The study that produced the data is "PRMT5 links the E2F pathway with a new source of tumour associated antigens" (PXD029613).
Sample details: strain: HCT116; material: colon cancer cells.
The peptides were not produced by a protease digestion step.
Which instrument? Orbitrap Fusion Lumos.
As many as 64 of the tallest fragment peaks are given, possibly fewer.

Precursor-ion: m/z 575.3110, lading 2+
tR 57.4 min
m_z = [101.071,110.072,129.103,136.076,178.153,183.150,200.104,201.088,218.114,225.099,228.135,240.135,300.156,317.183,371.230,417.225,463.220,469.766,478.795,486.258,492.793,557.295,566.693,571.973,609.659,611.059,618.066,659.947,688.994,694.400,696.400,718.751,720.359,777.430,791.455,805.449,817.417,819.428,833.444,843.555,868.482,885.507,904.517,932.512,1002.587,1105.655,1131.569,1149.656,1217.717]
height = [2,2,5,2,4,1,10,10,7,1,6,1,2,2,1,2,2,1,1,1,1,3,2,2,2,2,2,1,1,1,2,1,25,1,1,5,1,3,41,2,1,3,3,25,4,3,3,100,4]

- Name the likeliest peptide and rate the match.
  KEIDAYIVQA (prob. 99%)

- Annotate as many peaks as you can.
  101.07 immonium Q
136.08 immonium Y
200.10 y2-H2O
201.09 y2-NH3
218.11 y2
240.14 b2-H2O
300.16 y3-NH3
317.18 y3
371.23 b3
417.23 b7 2+
463.22 int(IDAY)
486.26 b4
557.30 b5
720.36 b6
805.45 a7
833.44 b7
904.52 a8
932.51 b8

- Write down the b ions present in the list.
  b3, b4, b5, b6, b7 and b8.

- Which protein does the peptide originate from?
  Receptor expression-enhancing protein 4 (REEP4, Q9H6H4), residues 101 to 110.

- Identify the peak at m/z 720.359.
  Peak m/z 720.359 -> b6: the first 6 residues (KEIDAY), charge 1+.

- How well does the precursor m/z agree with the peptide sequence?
  Calc. m/z 575.3111, error -0.3 ppm.